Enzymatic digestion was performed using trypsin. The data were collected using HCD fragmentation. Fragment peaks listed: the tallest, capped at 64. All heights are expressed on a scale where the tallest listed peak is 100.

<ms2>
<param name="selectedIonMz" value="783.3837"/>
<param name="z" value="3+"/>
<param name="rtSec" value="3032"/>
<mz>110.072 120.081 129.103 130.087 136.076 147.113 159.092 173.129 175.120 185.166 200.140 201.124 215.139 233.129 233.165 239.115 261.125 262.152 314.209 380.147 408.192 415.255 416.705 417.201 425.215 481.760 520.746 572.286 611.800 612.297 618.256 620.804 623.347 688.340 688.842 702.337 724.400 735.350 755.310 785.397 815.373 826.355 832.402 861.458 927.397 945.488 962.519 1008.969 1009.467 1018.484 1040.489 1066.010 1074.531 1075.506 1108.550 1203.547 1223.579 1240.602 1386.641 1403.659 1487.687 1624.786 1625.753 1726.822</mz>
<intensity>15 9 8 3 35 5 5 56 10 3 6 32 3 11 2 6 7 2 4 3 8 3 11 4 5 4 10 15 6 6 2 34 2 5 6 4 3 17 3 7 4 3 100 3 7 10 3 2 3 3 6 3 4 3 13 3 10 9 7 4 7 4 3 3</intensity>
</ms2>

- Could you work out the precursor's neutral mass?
  The m/z less the proton mass (1.00728), all multiplied by 3, is 2347.129 Da.

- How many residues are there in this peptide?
  Residues: 19.

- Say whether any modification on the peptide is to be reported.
  No, none to report.

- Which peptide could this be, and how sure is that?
  SLLTAHTHTYDYLPYFYSR
P(correct): 99%

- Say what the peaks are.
  832.402 -> y6 | 173.129 -> a2 | 136.076 -> Y immonium | 620.804 -> b11++ | 201.124 -> b2 | 735.350 -> y5 | 572.286 -> y4 | 110.072 -> H immonium | 1108.550 -> y8 | 233.129 -> internal PY-CO | 416.705 -> y6++ | 945.488 -> y7 | 175.120 -> y1 | 1223.579 -> y9 | 1240.602 -> b11 | 120.081 -> F immonium | 408.192 -> y3-NH3 | 1487.687 -> y11 | 261.125 -> internal PY | 1386.641 -> y10 | 612.297 -> y9++ | 611.800 -> b11-H2O++ | 239.115 -> internal HT | 425.215 -> y3 | 815.373 -> y6-NH3 | 702.337 -> b12++ | 481.760 -> b9++ | 314.209 -> b3 | 1403.659 -> b12 | 1009.467 -> y16-NH3++ | 215.139 -> internal LT | 962.519 -> b9 | 861.458 -> b8 | 380.147 -> internal TYD | 1066.010 -> y17-NH3++ | 415.255 -> b4 | 724.400 -> b7 | 1008.969 -> y16-H2O++ | 262.152 -> y2 | 623.347 -> b6

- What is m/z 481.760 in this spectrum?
  m/z: 481.760 | Ion: b9++ | Description: the first 9 residues (SLLTAHTHT), charge 2+

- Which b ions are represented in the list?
  b2, b3, b4, b6, b7, b8, b9, b11 and b12.